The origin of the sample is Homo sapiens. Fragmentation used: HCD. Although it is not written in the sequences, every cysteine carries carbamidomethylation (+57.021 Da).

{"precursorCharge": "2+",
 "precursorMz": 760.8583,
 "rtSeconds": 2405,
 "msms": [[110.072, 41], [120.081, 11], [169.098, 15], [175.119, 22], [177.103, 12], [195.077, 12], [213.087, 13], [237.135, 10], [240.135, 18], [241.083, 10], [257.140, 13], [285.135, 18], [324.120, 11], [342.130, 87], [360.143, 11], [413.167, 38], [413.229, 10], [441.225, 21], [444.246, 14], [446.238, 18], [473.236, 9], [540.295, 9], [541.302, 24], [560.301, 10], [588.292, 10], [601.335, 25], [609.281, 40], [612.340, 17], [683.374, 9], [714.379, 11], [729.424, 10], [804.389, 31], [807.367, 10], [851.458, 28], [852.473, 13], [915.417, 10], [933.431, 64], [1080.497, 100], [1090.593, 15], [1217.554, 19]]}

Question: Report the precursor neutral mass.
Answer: Computed: 1519.702 Da. Method: (m/z − 1.00728) × 2.

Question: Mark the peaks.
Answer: 110.072: imm. H; 120.081: imm. F; 175.119: y1; 177.103: a2; 237.135: internal VH; 257.140: internal HF-CO; 285.135: internal HF; 413.229: a4; 441.225: b4; 446.238: y4; 560.301: a5; 588.292: b5; 609.281: b11^2+; 804.389: y7; 915.417: y8-H2O; 933.431: y8; 1080.497: y9; 1217.554: b11

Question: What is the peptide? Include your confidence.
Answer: GFVHFETQEAAER (confident, 99%)